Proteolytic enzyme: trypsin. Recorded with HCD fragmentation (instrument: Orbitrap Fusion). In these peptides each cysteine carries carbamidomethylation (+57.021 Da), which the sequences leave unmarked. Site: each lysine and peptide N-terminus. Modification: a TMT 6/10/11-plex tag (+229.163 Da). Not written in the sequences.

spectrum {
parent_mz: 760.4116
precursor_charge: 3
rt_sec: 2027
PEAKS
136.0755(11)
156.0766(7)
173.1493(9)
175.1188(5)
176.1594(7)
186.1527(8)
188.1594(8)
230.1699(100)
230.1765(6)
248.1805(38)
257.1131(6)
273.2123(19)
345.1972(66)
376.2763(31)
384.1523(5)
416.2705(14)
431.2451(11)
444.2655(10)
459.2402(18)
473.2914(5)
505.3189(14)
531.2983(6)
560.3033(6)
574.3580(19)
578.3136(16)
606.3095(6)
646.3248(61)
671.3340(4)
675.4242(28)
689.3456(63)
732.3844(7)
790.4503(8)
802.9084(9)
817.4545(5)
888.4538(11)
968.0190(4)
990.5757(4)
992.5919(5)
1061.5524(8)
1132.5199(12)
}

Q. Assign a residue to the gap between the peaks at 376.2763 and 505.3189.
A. gap=129.0426; residue=glutamate (E); residue mass=129.0426

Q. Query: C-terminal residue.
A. Residue: lysine (K).

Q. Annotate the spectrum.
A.
- 230.1699: intact tag
- 345.1972: b1
- 376.2763: y1
- 416.2705: a2
- 444.2655: b2
- 473.2914: DK internal
- 505.3189: y2
- 531.2983: b3
- 574.3580: y6++
- 646.3248: b4
- 675.4242: y4
- 790.4503: y5
- 802.9084: b10++
- 817.4545: y10++
- 888.4538: b6
- 968.0190: y13++
- 1132.5199: b8

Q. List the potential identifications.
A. DVSDIEEDKDGIEK
Confidence in the match: 0.99

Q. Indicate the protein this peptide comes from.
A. Hexokinase-2 (Hk2, P27881), residues 338 to 351.

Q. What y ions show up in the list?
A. y1, y2, y4, y5, y6, y10 and y13.

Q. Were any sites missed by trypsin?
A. missed=1; after K9.